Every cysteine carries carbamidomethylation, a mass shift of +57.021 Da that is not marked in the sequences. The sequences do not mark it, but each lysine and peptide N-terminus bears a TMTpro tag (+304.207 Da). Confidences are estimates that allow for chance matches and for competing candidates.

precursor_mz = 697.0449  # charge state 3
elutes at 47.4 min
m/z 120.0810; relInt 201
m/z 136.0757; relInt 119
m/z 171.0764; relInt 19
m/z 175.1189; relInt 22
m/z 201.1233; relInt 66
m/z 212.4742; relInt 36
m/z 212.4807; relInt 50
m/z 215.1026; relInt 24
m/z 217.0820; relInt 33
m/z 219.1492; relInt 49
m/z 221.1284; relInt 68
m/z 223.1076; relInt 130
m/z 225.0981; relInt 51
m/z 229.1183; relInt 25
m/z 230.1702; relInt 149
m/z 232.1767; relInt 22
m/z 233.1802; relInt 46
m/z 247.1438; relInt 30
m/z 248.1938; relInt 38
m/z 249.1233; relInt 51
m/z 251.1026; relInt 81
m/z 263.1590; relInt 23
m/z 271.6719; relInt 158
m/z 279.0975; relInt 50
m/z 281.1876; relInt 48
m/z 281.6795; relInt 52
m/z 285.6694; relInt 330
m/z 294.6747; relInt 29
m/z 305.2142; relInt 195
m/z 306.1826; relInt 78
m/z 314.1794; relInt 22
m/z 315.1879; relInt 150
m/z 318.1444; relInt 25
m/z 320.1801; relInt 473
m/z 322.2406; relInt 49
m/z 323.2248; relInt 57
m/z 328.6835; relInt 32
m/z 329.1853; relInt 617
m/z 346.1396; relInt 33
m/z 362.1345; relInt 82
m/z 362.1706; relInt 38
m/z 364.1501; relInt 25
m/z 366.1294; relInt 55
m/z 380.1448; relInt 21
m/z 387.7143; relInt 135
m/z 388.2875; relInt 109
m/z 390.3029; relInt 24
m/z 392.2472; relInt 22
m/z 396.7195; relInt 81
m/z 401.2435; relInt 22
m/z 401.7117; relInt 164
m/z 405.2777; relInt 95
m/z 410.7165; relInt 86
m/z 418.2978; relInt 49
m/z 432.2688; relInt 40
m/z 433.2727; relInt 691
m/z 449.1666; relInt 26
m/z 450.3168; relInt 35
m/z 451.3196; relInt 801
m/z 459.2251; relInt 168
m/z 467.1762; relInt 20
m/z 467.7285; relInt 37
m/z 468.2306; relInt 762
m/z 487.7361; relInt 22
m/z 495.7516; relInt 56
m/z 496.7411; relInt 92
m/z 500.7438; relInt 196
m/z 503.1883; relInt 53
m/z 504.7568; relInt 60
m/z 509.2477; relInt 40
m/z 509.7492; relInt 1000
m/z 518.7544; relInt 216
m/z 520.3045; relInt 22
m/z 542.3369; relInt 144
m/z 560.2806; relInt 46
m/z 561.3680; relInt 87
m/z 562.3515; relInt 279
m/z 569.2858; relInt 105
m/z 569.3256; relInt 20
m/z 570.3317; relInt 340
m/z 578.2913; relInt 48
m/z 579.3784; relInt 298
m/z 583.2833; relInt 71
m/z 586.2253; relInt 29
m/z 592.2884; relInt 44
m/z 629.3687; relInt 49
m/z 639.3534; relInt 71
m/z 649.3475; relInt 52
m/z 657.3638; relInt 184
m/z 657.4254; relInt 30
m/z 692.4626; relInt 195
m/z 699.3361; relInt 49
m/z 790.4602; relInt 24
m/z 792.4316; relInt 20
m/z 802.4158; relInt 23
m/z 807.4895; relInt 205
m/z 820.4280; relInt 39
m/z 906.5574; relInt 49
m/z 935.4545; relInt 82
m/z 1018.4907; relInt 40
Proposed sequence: QHSYDTFVDLQK
Conf.: 99%
Alternatives: none close
Chemical formula: C82[13C]14H147N19[15N]4O28; Monoisotopic mass: 2088.1137 Da; Error: -0.4 ppm; Matched intensity: 79%; Cleavages seen: 11 of 11; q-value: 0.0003; Source protein: Glutamate receptor ionotropic, NMDA 2B (Grin2b, Q00960); Residues: 1301-1312; Protein's organism: Rattus norvegicus; Neutral mass: 2088.113 Da; Order not shown by the fragments: none
Labelled peaks: 509.7492 = b6-H2O(2+), 451.3196 = y1, 468.2306 = b5(2+), 433.2727 = b1, 329.1853 = b3(2+), 320.1801 = b3-H2O(2+), 570.3317 = b2, 285.6694 = b2(2+), 579.3784 = y2, 562.3515 = y2-NH3, 518.7544 = b6(2+), 807.4895 = y4, 120.0810 = F immonium, 692.4626 = y3, 305.2142 = whole tag, 657.3638 = b3, 459.2251 = b5-H2O(2+), 401.7117 = b4-H2O(2+), 542.3369 = a2, 223.1076 = internal SY-CO, 136.0757 = Y immonium, 405.2777 = a1, 561.3680 = y2-H2O, 410.7165 = b4(2+), 362.1345 = internal YDT-H2O, 935.4545 = b5, 251.1026 = internal SY, 583.2833 = b7-H2O(2+), 639.3534 = b3-H2O, 221.1284 = internal TF-CO, 201.1233 = internal DL-CO, 366.1294 = internal SYD, 503.1883 = internal HSYD, 281.6795 = y2-NH3(2+), 225.0981 = internal HS, 249.1233 = internal TF, 279.0975 = internal YD, 629.3687 = a3, 906.5574 = y5, 219.1492 = internal FV-CO, 699.3361 = b9(2+), 592.2884 = b7(2+), 1018.4907 = b6-H2O, 820.4280 = b4, 362.1706 = internal FVD, 217.0820 = internal DT, 346.1396 = internal DTF-H2O, 247.1438 = internal FV, 364.1501 = internal DTF, 229.1183 = internal DL, 215.1026 = internal VD, 790.4602 = y4-NH3, 802.4158 = b4-H2O, 380.1448 = internal YDT, 467.1762 = internal SYDT, 569.3256 = y7-NH3(2+), 792.4316 = a4

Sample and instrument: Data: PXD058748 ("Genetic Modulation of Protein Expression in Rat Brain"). Biological source: Rattus norvegicus. The sample: material: whole brain. Proteins were cut into peptides with trypsin. How were the spectra acquired? On Orbitrap Fusion, using HCD.